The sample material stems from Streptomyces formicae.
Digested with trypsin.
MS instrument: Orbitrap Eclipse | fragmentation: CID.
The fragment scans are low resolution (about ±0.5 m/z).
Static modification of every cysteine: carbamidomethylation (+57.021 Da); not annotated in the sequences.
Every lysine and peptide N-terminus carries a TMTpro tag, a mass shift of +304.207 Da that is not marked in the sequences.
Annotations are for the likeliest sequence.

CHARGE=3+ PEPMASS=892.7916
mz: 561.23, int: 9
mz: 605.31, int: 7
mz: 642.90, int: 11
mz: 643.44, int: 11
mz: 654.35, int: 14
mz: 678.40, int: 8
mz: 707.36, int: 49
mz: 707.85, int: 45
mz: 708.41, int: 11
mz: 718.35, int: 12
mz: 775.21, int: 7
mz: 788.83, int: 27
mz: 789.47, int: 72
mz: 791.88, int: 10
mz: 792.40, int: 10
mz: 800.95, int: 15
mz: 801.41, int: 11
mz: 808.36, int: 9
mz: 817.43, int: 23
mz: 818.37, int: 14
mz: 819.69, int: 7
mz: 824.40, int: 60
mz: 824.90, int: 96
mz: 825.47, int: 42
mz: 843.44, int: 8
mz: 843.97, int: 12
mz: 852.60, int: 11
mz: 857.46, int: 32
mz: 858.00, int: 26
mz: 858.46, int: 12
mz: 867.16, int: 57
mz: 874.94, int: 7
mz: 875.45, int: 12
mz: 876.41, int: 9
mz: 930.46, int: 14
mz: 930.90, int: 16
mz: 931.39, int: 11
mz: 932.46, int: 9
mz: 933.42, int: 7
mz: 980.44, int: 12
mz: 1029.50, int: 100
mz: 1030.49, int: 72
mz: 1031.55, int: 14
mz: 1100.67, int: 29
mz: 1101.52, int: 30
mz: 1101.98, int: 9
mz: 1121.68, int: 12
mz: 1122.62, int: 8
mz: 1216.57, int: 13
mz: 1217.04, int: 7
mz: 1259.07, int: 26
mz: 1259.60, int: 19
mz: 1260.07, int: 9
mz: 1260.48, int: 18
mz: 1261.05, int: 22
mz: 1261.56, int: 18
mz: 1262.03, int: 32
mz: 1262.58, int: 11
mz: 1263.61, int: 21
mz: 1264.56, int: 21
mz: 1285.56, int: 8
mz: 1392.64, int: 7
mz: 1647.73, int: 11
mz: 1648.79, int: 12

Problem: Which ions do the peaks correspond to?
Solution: y5 at 605.31; y6 at 718.35; y7 at 817.43; y9 at 1029.50; y10 at 1100.67; y11 at 1263.61; y12 at 1392.64; b6 at 1121.68; b6(2+) at 561.23; b7(2+) at 642.90; b8(2+) at 707.36; b9(2+) at 788.83; b10 at 1647.73; b10(2+) at 824.90; b12(2+) at 930.90; b15(2+) at 1101.52; b17(2+) at 1216.57; b13(2+) or a5 at 980.44; y7 iso1 at 818.37; y9 iso1 at 1030.49; b6 iso1 at 1122.62; y11 iso1 at 1264.56; b10 iso1 at 1648.79

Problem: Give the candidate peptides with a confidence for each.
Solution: VRDFWLYEYAPDVLETEAR
Certainty: confident, 99%

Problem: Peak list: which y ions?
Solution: y5, y6, y7, y9, y10, y11 and y12.

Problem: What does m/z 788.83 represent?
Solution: The peak at m/z 788.83 is the ion b9(2+), which here means the first 9 residues (VRDFWLYEY), charge 2+.

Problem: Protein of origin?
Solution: Transcriptional regulator, MerR family (KY5_7628, A0A291QMB1), residues 138 to 156.

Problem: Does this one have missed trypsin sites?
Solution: The number of missed sites is 1: after R2.